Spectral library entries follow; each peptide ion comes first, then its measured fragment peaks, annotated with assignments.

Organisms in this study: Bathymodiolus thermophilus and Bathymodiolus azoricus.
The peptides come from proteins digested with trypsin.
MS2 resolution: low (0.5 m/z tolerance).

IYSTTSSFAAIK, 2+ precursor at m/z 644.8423
249.17/248 a2
260.26/29 y2
277.20/173 b2
278.28/25
331.40/31
364.20/59 b3
402.28/50 y4
447.34/44 b4-H2O
475.86/44
488.89/119
498.00/71
506.86/30
530.23/30
531.33/27
538.33/55 a5
548.07/66
549.31/54
550.42/28
553.02/81
566.48/231 b5
579.41/31
588.66/56
613.91/31
617.54/44
624.07/45
626.99/999
628.54/49
631.31/29
632.36/31
633.10/29
634.05/22
635.70/914 precursor-H2O²⁺
636.35/515 y6
637.32/59 y6 13C
686.75/34
697.39/23
723.49/178 y7
724.46/53 y7 13C
755.11/25
763.38/26
800.57/22
824.48/194 y8
825.54/43 y8 13C
849.06/121
850.03/39
869.65/23
898.03/23
925.50/127 y9
926.51/56 y9 13C
932.60/25
940.65/23
958.54/23 b9
959.50/26
976.50/52
977.49/41
994.51/57 y10-H2O
1011.43/33 b10-H2O
1012.51/863 y10
1013.56/408 y10 13C
1060.60/23
1061.49/46
1124.56/29 b11-H2O
1142.38/50
1143.60/35
Confidence: 99%